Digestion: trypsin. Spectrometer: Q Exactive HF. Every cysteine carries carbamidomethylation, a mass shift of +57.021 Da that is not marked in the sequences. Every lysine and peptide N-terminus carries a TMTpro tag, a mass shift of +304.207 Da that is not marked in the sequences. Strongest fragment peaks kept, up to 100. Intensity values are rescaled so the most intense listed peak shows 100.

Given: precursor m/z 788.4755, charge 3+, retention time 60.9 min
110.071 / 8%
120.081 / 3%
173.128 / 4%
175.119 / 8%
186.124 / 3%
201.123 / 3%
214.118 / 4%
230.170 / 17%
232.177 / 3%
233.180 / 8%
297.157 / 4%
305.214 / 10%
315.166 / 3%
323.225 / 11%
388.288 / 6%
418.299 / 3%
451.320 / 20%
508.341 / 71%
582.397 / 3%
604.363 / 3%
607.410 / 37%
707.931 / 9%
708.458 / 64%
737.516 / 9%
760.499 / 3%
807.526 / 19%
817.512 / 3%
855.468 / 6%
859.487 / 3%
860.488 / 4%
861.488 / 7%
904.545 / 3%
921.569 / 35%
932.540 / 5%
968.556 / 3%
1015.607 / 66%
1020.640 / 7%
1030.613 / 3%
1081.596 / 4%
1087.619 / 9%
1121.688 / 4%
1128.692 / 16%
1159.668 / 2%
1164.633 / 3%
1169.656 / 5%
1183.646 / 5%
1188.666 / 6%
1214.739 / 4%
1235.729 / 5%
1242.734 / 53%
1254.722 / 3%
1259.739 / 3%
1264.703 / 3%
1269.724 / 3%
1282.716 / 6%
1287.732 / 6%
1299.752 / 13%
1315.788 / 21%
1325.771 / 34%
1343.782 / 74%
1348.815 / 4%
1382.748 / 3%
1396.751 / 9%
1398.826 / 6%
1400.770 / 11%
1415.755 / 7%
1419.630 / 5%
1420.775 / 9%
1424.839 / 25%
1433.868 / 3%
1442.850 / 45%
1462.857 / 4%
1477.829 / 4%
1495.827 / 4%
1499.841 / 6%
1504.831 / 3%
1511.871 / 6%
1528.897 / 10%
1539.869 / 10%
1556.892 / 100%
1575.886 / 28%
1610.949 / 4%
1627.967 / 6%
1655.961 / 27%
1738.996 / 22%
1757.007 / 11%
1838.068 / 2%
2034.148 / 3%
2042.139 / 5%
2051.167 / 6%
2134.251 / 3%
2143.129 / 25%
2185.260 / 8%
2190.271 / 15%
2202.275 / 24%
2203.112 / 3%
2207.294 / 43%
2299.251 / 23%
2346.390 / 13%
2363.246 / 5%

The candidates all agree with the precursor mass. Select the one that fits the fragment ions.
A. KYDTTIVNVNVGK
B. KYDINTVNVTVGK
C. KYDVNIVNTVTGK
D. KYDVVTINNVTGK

The answer is B. Match counts for b and y ions: 7 for A, 19 for B, 7 for C and 7 for D.

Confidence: confident, 99%
Peak identities:
* 451.320 = y1
* 508.341 = y2
* 607.410 = y3
* 708.458 = y4
* 807.526 = y5
* 921.569 = y6
* 1020.640 = y7
* 1121.688 = y8
* 1235.729 = y9
* 1348.815 = y10
* 737.516 = b1
* 1015.607 = b3
* 1128.692 = b4
* 1242.734 = b5
* 1343.782 = b6
* 1442.850 = b7
* 1556.892 = b8
* 1655.961 = b9
* 1757.007 = b10
* 904.545 = y6-NH3
* 1325.771 = b6-H2O
* 1424.839 = b7-H2O
* 1539.869 = b8-NH3
* 1738.996 = b10-H2O
* 1838.068 = b11-H2O
* 1214.739 = a5
* 1315.788 = a6
* 1528.897 = a8
* 1627.967 = a9
* 173.128 = int. TV-CO
* 186.124 = int. VN-CO
* 201.123 = int. TV
* 214.118 = int. VN
* 297.157 = int. NTV-H2O
* 315.166 = int. NTV
* 305.214 = tag ion